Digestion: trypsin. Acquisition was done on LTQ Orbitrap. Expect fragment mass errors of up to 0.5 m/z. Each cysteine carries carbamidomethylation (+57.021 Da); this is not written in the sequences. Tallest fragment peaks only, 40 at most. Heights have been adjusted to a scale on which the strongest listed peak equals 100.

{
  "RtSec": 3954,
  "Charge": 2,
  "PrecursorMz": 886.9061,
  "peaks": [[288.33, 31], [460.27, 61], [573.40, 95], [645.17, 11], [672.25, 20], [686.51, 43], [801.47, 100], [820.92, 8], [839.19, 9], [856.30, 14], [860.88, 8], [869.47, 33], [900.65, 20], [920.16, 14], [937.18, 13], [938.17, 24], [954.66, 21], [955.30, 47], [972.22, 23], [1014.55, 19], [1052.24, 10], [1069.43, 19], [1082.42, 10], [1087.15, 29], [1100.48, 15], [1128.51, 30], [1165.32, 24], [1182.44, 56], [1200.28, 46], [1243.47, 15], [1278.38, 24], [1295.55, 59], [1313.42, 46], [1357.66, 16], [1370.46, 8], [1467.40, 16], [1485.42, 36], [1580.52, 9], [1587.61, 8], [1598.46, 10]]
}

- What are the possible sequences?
  GQDDNDNNVDILGDLR
Assignment confidence: 99%

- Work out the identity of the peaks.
  y2 288.33, y4 460.27, y5 573.40, b6 645.17, y6 686.51, y7 801.47, b8-NH3 856.30, y8 900.65, b9-NH3 955.30, b9 972.22, y9 1014.55, b10-H2O 1069.43, b10 1087.15, y10 1128.51, b11-H2O 1182.44, b11 1200.28, y11 1243.47, b12-H2O 1295.55, b12 1313.42, y12 1357.66, b13 1370.46, b14-H2O 1467.40, b14 1485.42, b15-H2O 1580.52, y14 1587.61, b15 1598.46

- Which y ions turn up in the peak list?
  y2, y4, y5, y6, y7, y8, y9, y10, y11, y12 and y14.